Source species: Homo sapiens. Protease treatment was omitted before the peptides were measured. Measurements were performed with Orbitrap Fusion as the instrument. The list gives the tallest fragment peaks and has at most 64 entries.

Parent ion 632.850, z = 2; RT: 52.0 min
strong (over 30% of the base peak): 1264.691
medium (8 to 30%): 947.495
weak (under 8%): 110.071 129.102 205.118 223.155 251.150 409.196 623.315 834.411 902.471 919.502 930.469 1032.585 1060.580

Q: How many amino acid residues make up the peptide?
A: Its length is 11 residues.

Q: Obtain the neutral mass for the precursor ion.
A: 1263.685 Da, the result of (m/z minus 1.00728) times 2.

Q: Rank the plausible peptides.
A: {"HLKEDPNLISV": "99%"}

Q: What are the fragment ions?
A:
- 110.071: imm(H)
- 205.118: y2
- 223.155: a2
- 251.150: b2
- 409.196: b7-NH3²⁺
- 623.315: b5
- 834.411: b7
- 919.502: a8
- 930.469: b8-NH3
- 947.495: b8
- 1032.585: a9
- 1060.580: b9
- 1264.691: p

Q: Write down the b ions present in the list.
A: b2, b5, b7, b8 and b9.

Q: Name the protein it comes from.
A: Protein TASOR (TASOR, Q9UK61), residues 870 to 880.